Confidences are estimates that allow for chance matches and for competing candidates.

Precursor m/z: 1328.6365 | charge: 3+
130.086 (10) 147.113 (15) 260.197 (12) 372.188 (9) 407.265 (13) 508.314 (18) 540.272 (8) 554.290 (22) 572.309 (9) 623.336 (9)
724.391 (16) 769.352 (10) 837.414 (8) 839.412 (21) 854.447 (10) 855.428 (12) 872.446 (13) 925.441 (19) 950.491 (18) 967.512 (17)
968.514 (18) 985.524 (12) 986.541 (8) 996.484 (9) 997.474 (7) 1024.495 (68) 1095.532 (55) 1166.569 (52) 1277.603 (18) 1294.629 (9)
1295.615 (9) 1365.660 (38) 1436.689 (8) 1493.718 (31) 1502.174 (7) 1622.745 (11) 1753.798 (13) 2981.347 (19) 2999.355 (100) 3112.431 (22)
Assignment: GTNVTVNSVLPGPTWTEGVASYMEGAAQAAGQDTDTFIK 0.99
Mods: none
Chemical formula: C173H267N45O61S
Bonds covered: 20 of 38
Protein match: Uncharacterized oxidoreductase YvrD (yvrD, O34782)
Organism: Bacillus subtilis
Measured neutral mass: 3982.888 Da
Stretches of unproven order: G1-V4, T5-V6, N7-V9, P11-Y22, G31-Q32
Fragment annotation: 2999.355: y29, 1024.495: y9, 1095.532: y10, 1166.569: y11, 1365.660: y13, 1493.718: y15, 3112.431: y30, 554.290: b6-H2O, 839.412: y7, 2981.347: y29-H2O, 508.314: y4, 968.514: b10-NH3, 1277.603: y12-NH3, 967.512: b10-H2O, 724.391: y6, 147.113: y1, 872.446: b9, 1753.798: y17, 407.265: y3, 985.524: b10, 855.428: b9-NH3, 260.197: y2, 1622.745: y16, 854.447: b9-H2O, 130.086: y1-NH3, 623.336: y5, 372.188: b4, 1294.629: y12, 572.309: b6, 1436.689: y14

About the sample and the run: The analysed material came from Bacillus subtilis subsp. subtilis str. 168. Conditions of this sample: strain: 168. Digestion was done with trypsin. The data come from Q Exactive.